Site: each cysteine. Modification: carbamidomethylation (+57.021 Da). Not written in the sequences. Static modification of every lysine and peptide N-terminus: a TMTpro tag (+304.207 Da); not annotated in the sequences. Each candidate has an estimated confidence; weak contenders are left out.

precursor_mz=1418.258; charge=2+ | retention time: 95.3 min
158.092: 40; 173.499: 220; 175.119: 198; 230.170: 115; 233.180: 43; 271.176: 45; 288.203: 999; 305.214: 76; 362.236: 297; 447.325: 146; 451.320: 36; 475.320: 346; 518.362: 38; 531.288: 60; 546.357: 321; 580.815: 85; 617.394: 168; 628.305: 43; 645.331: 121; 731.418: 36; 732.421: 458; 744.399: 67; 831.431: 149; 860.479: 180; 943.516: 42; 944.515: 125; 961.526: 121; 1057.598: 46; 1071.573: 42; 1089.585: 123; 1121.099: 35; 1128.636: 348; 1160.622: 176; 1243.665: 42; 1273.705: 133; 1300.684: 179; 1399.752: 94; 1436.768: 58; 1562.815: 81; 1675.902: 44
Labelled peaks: 175.12 y_1, 288.20 y_2, 531.29 y_5, 645.33 y_6, 744.40 y_7, 831.43 y_8, 944.52 y_9, 1057.60 y_10, 1128.64 y_11, 1243.67 y_12, 1300.68 y_13, 1399.75 y_14, 1562.82 y_15, 1675.90 y_16, 362.24 b_1, 475.32 b_2, 546.36 b_3, 617.39 b_4, 732.42 b_5, 860.48 b_6, 961.53 b_7, 1089.59 b_8, 1160.62 b_9, 1273.71 b_10, 1436.77 b_11, 158.09 y_1-NH3, 271.18 y_2-NH3, 628.31 y_6-NH3, 943.52 b_7-H2O, 1071.57 b_8-H2O, 447.33 a_2, 518.36 a_3, 305.21 intact tag
Likeliest peptide: GLAADQTQALYVGDAILSVNGADLR
Confidence in the match: very high
Share of listed intensity explained: 90%; Cleavages seen: 22 of 24; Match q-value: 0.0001; Protein match: Beta-1-syntrophin (Sntb1, A6HRH8); Protein positions: 146-170; Protein's organism: Rattus norvegicus; Neutral mass: 2834.501 Da; Order not shown by the fragments: G21-D23

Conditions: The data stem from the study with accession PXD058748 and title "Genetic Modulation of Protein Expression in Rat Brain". The sample originates from Rattus norvegicus. Protease used: trypsin. Acquisition: HCD on Orbitrap Fusion.